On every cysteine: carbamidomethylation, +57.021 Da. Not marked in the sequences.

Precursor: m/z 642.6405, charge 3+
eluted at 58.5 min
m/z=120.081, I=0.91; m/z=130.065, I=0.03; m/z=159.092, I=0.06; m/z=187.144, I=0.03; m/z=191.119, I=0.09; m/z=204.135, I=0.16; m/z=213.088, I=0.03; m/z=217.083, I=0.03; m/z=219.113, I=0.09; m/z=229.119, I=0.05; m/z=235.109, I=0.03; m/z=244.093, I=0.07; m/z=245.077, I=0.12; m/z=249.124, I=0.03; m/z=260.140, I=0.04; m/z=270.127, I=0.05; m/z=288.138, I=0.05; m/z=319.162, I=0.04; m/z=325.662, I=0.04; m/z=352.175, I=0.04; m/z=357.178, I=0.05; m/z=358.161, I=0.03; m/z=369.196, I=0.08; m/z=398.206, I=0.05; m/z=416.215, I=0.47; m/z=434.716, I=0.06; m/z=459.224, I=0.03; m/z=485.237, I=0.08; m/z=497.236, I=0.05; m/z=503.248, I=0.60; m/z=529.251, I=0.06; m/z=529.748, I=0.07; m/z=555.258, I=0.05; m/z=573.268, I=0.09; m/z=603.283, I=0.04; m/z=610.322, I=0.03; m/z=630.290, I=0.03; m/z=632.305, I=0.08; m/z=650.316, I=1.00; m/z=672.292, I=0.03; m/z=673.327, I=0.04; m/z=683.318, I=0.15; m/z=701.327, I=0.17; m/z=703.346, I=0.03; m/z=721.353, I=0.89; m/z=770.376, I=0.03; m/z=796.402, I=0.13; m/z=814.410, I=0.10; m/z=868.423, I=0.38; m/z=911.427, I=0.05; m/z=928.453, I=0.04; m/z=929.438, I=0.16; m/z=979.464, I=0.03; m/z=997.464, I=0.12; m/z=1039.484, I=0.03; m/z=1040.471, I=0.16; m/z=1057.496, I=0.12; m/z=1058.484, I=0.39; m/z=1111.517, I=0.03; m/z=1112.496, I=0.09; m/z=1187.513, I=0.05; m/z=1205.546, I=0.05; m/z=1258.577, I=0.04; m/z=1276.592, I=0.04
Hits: {"WTVGEGALNEFAFSPDGK with an M+1 precursor": "favoured", "WTVGEGALN[+0.9840]EFAFSPDGK": "outside chance"}
Protein: WD repeat-containing protein 20 (WDR20, Q8TBZ3) | Protein's organism: Homo sapiens | Observed mass: 1924.900 Da (M+1 peak)
Peak assignments for the leading candidate: 120.081 [F immonium] | 159.092 [W immonium] | 191.119 [int. FA-CO] | 204.135 [y2] | 213.088 [int. PD] | 219.113 [int. FA] | 235.109 [int. FS] | 244.093 [int. NE] | 260.140 [a2] | 270.127 [b2-H2O] | 288.138 [b2] | 319.162 [y3] | 325.662 [y6++] | 352.175 [y7-H2O++] | 357.178 [int. LNE] | 369.196 [b3-H2O] | 398.206 [y4-H2O] | 416.215 [y4] | 434.716 [y8++] | 485.237 [y5-H2O] | 503.248 [y5] | 555.258 [b5-H2O] | 573.268 [b5] | 630.290 [b6] | 632.305 [y6-H2O] | 650.316 [y6] | 683.318 [b7-H2O] | 701.327 [b7] | 703.346 [y7-H2O] | 721.353 [y7] | 796.402 [b8-H2O] | 814.410 [b8] | 868.423 [y8] | 911.427 [b9-NH3] | 928.453 [b9] | 997.464 [y9] | 1039.484 [b10-H2O] | 1040.471 [b10-NH3] | 1057.496 [b10] | 1111.517 [y10] | 1258.577 [b12-NH3]

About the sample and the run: Species: Homo sapiens. Peptides were produced with trypsin as the protease. Fragmentation mode: HCD.